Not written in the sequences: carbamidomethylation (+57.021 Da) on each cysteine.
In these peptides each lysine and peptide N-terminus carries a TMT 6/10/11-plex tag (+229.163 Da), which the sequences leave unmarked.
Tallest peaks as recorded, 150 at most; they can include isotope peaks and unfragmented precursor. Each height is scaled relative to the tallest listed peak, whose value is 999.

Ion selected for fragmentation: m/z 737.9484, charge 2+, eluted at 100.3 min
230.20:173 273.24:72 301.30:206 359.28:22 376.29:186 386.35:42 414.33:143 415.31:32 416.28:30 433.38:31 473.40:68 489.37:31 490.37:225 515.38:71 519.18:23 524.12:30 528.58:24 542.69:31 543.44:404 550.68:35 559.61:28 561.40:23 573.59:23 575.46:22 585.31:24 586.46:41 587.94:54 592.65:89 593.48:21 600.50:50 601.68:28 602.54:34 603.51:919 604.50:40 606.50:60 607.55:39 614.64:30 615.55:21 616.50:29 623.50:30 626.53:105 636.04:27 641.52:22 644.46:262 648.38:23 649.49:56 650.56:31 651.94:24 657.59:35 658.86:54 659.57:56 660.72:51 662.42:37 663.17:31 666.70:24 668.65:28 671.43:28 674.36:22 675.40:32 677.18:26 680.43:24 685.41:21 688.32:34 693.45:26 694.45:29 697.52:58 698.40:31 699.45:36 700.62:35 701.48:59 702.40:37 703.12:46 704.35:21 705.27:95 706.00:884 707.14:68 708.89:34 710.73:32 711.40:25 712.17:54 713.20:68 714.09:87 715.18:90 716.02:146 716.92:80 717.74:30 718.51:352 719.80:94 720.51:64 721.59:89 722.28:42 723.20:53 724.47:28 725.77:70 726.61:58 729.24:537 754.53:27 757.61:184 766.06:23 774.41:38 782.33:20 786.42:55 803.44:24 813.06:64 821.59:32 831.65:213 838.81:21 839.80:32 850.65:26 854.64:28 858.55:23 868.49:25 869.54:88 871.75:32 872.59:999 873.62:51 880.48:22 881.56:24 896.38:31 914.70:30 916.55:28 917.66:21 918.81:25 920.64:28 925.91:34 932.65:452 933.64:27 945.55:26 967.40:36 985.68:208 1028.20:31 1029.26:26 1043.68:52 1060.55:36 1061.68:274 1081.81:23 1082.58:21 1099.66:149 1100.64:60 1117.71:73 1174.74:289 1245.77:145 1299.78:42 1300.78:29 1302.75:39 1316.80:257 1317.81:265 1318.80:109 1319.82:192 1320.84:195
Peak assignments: 376.29 (y1) | 490.37 (y2) | 603.51 (y3) | 718.51 (y4) | 831.65 (y5) | 932.65 (y6) | 1061.68 (y7) | 1174.74 (y8) | 301.30 (b1) | 414.33 (b2) | 543.44 (b3) | 644.46 (b4) | 757.61 (b5) | 872.59 (b6) | 985.68 (b7) | 1099.66 (b8) | 473.40 (y2-NH3) | 586.46 (y3-NH3) | 701.48 (y4-NH3) | 1043.68 (y7-H2O) | 626.53 (b4-H2O) | 854.64 (b6-H2O) | 386.35 (a2) | 515.38 (a3) | 729.24 (parent-H2O++) | 415.31 (b2 isotope) | 604.50 (y3 isotope) | 873.62 (b6 isotope) | 933.64 (y6 isotope) | 1100.64 (b8 isotope)
Peptide: ALETIDINK
Match confidence: high, 99%
Intensity explained: 50%
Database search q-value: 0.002
Organism: Homo sapiens
Neutral mass: 1473.882 Da
Order taken from the database: none

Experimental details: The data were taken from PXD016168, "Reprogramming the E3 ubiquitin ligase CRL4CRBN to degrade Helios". Sample: Homo sapiens. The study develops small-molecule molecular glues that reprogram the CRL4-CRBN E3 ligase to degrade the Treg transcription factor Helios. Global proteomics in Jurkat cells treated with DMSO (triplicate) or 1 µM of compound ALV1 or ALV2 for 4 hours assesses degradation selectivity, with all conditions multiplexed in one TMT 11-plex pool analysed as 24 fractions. Sample details: run type: fraction series; strain: Jurkat; material: cells; health: T-cell acute lymphoblastic leukemia cell line; time: 4 hours; tmt channels: vehicle (DMSO) x3, ALV1 1 µM, ALV2 1 µM; fraction: 10. The digesting enzyme was trypsin. Instrument and fragmentation method: Orbitrap Fusion Lumos, CID. MS2 resolution: low (0.5 m/z tolerance).